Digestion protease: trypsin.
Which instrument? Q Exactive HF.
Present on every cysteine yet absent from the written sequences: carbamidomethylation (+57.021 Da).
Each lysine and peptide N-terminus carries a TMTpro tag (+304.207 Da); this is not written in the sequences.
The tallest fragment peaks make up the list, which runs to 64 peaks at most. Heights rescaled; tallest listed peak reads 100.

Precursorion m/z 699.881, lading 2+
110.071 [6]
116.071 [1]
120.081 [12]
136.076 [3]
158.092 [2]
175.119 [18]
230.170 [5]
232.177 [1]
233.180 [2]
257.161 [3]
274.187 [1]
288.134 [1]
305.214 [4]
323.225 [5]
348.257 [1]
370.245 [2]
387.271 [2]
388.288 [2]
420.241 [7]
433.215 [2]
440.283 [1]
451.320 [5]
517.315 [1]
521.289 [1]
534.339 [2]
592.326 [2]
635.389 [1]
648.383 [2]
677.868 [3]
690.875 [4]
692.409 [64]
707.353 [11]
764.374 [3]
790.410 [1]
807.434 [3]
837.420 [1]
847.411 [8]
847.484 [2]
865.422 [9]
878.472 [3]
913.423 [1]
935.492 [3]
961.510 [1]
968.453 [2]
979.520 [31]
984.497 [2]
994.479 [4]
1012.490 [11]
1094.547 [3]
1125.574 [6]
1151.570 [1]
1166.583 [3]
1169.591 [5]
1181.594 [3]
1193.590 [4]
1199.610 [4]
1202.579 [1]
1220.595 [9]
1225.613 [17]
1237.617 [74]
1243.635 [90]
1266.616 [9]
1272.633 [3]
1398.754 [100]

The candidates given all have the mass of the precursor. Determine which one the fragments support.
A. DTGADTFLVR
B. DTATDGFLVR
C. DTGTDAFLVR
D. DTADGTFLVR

D, peptide DTADGTFLVR. The b and y ion matches total 13 for A, 13 for B, 11 for C and 17 for D.

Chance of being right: 99%
Assigned peaks: immonium F at 120.08, y1-17 at 158.09, y1 at 175.12, y2-17 at 257.16, y2 at 274.19, tag ion at 305.21, y3-17 at 370.25, y3 at 387.27, b1 at 420.24, y4-17 at 517.32, b2 at 521.29, y4 at 534.34, b3 at 592.33, y5 at 635.39, precursor-18^2 at 690.88, y6 at 692.41, b4 at 707.35, b5 at 764.37, y7-17 at 790.41, y7 at 807.43, b6-18 at 847.41, b6 at 865.42, y8 at 878.47, y9-18 at 961.51, y9 at 979.52, a7 at 984.50, b7-18 at 994.48, b7 at 1012.49, b8 at 1125.57, precursor at 1398.75